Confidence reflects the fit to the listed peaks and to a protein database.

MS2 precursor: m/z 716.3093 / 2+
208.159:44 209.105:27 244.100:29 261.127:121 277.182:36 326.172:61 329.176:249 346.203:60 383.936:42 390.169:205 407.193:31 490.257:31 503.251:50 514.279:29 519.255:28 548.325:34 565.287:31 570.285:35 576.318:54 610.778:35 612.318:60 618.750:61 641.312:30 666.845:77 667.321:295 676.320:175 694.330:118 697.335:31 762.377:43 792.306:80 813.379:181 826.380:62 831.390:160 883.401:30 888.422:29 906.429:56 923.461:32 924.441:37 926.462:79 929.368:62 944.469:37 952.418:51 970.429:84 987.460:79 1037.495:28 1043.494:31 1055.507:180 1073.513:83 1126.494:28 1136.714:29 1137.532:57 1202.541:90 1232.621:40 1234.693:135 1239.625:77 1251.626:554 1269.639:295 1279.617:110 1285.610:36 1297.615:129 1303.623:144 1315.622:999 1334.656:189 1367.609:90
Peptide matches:
#1 LM(ox)ELHGEGSSS(ph)GK(+4) - favoured
#2 LM(ox)ELHGEGSS(ph)SGK(+4) - outside chance
#3 LM(ox)ELHGEGS(ph)SSGK(+4) - outside chance
Too few site-determining ions to place the modification firmly.
Source protein: Small ribosomal subunit protein eS1 (RPS3A, P61247) | Protein positions: 228-240 | Species: Homo sapiens
Explained peaks under the best match:
m/z 208.159: y2
m/z 261.127: b2
m/z 277.182: y3-98
m/z 326.172: b3-64
m/z 390.169: b3
m/z 503.251: b4
m/z 576.318: b5-64
m/z 610.778: y12-98(2+)
m/z 667.321: parent-98(2+)
m/z 694.330: y8-98
m/z 697.335: b6
m/z 762.377: b7-64
m/z 792.306: y8
m/z 826.380: b7
m/z 831.390: y9-98
m/z 883.401: b8
m/z 906.429: b9-64
m/z 929.368: y9
m/z 944.469: y10-98
m/z 952.418: b9-18
m/z 970.429: b9
m/z 1073.513: y11-98
m/z 1126.494: b11-98

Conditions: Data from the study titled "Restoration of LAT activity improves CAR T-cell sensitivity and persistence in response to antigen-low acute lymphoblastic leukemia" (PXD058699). Sample: Homo sapiens. Enzyme used for proteolysis: trypsin. Acquired on Q Exactive HF-X. Fragments with a clear isotope pattern were recalculated as singly charged ions.